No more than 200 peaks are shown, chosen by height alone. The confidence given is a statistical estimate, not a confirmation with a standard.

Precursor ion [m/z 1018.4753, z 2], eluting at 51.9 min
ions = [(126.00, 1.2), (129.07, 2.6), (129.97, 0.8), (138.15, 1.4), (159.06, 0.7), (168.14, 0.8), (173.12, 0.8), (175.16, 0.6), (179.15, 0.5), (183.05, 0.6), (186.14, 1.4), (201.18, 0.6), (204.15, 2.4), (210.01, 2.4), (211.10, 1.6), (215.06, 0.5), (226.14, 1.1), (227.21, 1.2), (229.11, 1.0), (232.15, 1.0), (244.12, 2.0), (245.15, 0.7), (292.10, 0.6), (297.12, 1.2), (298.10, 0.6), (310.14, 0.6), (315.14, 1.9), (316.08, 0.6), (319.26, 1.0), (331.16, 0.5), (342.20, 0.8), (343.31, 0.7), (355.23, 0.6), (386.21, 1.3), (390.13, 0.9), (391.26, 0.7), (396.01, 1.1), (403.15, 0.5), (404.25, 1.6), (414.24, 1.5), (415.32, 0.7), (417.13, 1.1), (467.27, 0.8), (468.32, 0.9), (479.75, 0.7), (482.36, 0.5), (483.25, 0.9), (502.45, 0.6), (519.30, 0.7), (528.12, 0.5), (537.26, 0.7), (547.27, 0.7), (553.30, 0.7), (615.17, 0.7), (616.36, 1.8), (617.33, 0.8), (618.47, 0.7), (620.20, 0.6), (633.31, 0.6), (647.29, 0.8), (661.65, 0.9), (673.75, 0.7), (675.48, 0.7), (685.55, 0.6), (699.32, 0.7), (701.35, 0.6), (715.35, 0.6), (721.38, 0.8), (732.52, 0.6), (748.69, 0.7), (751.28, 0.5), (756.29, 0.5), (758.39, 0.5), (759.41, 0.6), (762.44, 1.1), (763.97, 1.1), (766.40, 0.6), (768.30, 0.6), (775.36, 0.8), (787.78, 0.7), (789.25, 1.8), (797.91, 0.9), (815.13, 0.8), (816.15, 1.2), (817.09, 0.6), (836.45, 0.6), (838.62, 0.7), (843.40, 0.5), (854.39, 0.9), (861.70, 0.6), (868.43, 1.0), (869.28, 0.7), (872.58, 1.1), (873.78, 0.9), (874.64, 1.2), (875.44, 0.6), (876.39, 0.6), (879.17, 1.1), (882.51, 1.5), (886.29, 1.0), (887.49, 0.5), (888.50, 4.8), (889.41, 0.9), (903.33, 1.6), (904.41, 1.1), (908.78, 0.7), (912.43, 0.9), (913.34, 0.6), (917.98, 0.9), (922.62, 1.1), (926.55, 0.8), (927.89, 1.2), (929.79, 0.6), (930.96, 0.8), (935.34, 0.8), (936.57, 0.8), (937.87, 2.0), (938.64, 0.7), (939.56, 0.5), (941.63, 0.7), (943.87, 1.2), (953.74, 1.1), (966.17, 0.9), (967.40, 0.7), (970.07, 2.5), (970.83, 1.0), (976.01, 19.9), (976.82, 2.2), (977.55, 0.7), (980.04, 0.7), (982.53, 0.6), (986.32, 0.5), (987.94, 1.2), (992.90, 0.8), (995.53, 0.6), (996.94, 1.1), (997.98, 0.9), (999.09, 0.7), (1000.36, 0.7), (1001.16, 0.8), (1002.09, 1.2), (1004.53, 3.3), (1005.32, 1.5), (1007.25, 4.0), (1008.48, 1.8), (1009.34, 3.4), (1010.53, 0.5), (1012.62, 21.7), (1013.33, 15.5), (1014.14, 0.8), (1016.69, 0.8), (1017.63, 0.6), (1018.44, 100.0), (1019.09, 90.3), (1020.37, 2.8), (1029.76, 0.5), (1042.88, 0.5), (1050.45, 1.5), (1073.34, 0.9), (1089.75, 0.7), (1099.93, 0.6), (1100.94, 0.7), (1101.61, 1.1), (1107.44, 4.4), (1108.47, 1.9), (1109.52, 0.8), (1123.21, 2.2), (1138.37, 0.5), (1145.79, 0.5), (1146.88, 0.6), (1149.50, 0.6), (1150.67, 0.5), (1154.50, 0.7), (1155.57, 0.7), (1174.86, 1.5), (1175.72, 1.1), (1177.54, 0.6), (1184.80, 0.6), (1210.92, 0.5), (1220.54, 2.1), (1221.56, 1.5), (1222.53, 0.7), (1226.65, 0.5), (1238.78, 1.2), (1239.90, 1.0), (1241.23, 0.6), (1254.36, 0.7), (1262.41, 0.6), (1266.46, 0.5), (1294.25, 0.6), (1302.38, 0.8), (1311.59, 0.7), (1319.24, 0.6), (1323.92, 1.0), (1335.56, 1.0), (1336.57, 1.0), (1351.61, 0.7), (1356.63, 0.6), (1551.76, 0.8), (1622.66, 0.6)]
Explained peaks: 175.16: y1, 404.25: y3, 519.30: y4, 647.29: y6, 775.36: y7, 903.33: y8, 1050.45: y9, 1107.44: y10, 1220.54: y11, 1335.56: y12, 1551.76: y14, 201.18: b2, 315.14: b3, 414.24: b4, 701.35: b7, 986.32: b10, 183.05: b2-H2O, 297.12: b3-H2O, 467.27: b5-H2O, 173.12: a2, 1009.34: prec-H2O 2+, 904.41: y8 isotope, 1108.47: y10 isotope, 1221.56: y11 isotope, 1336.57: y12 isotope
Candidate peptides:
1) EANVACLDLGFQQGADTQR (0.85)
Chemical formula: C84H134N26O31S; Theoretical neutral mass: 2034.9429 Da; Bond coverage: 14 of 18; From protein: Complement factor I (CFI, P05156); Protein's organism: Homo sapiens

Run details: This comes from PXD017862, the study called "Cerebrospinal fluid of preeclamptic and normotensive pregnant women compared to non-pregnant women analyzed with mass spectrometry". The sample originates from Homo sapiens. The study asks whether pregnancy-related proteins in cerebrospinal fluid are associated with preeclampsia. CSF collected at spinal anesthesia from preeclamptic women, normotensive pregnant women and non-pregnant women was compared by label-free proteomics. Sample conditions: material: cerebrospinal fluid; clinical group: non-pregnant. Proteins were subjected to digestion with trypsin. Peptides were fragmented with HCD and the spectra were recorded on Orbitrap Fusion Lumos. Fragment tolerance: 0.5 m/z.